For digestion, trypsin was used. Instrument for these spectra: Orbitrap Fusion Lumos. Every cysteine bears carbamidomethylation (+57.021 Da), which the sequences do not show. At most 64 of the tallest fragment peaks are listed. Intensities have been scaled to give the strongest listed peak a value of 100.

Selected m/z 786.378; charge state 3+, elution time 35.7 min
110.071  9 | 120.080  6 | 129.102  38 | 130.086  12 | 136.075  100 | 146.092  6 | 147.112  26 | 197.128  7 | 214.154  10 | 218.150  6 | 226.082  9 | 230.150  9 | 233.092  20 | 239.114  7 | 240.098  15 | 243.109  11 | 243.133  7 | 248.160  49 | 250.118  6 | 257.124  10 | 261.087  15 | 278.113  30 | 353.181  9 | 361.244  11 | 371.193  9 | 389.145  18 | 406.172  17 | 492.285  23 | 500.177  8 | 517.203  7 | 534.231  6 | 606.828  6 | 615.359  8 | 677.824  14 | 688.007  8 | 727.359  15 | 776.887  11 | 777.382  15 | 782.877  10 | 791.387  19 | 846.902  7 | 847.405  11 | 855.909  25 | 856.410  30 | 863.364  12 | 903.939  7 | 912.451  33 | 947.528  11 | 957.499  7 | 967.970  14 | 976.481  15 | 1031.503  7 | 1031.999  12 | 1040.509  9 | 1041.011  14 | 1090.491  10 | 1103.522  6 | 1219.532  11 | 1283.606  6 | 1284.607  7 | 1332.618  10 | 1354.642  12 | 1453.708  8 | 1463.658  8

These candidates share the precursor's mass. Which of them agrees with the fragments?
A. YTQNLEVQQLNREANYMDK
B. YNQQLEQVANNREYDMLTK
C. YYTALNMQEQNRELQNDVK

B

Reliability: very strong, 99%
What each peak is:
* 129.102 = y1-H2O
* 130.086 = y1-NH3
* 136.075 = imm(Y)
* 147.112 = y1
* 230.150 = y2-H2O
* 243.109 = NQ internal
* 243.133 = LE internal
* 248.160 = y2
* 250.118 = a2
* 257.124 = QQ internal
* 261.087 = b2-NH3
* 278.113 = b2
* 353.181 = QLE-H2O internal
* 361.244 = y3
* 371.193 = QLE internal
* 389.145 = b3-NH3
* 406.172 = b3
* 492.285 = y4
* 517.203 = b4-NH3
* 534.231 = b4
* 677.824 = y11++
* 727.359 = y12++
* 782.877 = y13-NH3++
* 791.387 = y13++
* 846.902 = y14-H2O++
* 847.405 = y14-H2O++ isotope
* 855.909 = y14++
* 856.410 = y14++ isotope
* 903.939 = y15-NH3++
* 912.451 = y15++
* 967.970 = y16-NH3++
* 976.481 = y16++
* 1031.503 = y17-H2O++
* 1031.999 = y17-NH3++
* 1040.509 = y17++
* 1041.011 = y17++ isotope
* 1283.606 = y10
* 1284.607 = b11-H2O
* 1354.642 = y11
* 1453.708 = y12